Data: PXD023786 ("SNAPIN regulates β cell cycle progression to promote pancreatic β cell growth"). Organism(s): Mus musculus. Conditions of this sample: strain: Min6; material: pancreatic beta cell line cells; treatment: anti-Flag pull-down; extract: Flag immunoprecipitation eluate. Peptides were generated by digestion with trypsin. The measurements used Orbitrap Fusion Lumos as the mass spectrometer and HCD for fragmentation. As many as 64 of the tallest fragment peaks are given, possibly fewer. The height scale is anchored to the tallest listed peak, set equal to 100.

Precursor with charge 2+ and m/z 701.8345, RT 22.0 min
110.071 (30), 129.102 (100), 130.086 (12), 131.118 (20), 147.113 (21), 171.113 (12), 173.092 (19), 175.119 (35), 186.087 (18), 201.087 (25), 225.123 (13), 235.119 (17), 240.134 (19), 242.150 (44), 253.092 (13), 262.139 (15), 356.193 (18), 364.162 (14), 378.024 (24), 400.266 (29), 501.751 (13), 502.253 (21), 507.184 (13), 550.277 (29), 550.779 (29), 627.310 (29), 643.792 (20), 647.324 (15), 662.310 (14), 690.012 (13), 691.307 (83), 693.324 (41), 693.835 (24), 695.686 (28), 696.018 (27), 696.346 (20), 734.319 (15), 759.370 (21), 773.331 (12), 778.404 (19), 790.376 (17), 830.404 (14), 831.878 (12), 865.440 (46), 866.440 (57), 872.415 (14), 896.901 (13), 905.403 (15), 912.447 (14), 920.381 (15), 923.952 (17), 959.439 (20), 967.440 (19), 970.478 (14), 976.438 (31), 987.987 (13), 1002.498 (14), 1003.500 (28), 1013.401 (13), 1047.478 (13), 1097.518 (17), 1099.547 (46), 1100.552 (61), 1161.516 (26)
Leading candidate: LQNAADVPANM[+15.9949]DK (0.99)
Calculated mass: 1401.6558 Da; Explained intensity: 33%; Backbone bonds with an ion: 8 of 12; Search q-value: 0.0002; Protein's organism: Mus musculus; Order not shown by the fragments: L1-Q2, P8-M11
Fragment annotation:
110.071 30 unassigned
129.102 100 y1-H2O
130.086 12 y1-NH3
131.118 20 unassigned
147.113 21 y1
171.113 12 unassigned
173.092 19 unassigned
175.119 35 unassigned
186.087 18 unassigned
201.087 25 unassigned
225.123 13 b2-NH3
235.119 17 unassigned
240.134 19 unassigned
242.150 44 b2
253.092 13 unassigned
262.139 15 y2
356.193 18 b3
364.162 14 unassigned
378.024 24 unassigned
400.266 29 unassigned
501.751 13 unassigned
502.253 21 unassigned
507.184 13 unassigned
550.277 29 unassigned
550.779 29 unassigned
627.310 29 y6-CH4SO
643.792 20 unassigned
647.324 15 unassigned
662.310 14 unassigned
690.012 13 unassigned
691.307 83 y6
693.324 41 parent-NH3^2+
693.835 24 unassigned
695.686 28 unassigned
696.018 27 unassigned
696.346 20 unassigned
734.319 15 unassigned
759.370 21 unassigned
773.331 12 unassigned
778.404 19 unassigned
790.376 17 y7
830.404 14 unassigned
831.878 12 unassigned
865.440 46 unassigned
866.440 57 unassigned
872.415 14 unassigned
896.901 13 unassigned
905.403 15 y8
912.447 14 y9-CH4SO
920.381 15 unassigned
923.952 17 unassigned
959.439 20 unassigned
967.440 19 unassigned
970.478 14 unassigned
976.438 31 y9
987.987 13 unassigned
1002.498 14 unassigned
1003.500 28 unassigned
1013.401 13 unassigned
1047.478 13 y10
1097.518 17 y11-CH4SO
1099.547 46 unassigned
1100.552 61 unassigned
1161.516 26 y11
Another precursor seems to contribute: KQDTLGTSATPHSTSNSTIR [z=3] - 175.119 = y1; 778.404 = y7; 865.440 = y8; 1002.498 = y9; 1003.500 = b10; 1099.547 = y10; 1100.552 = b11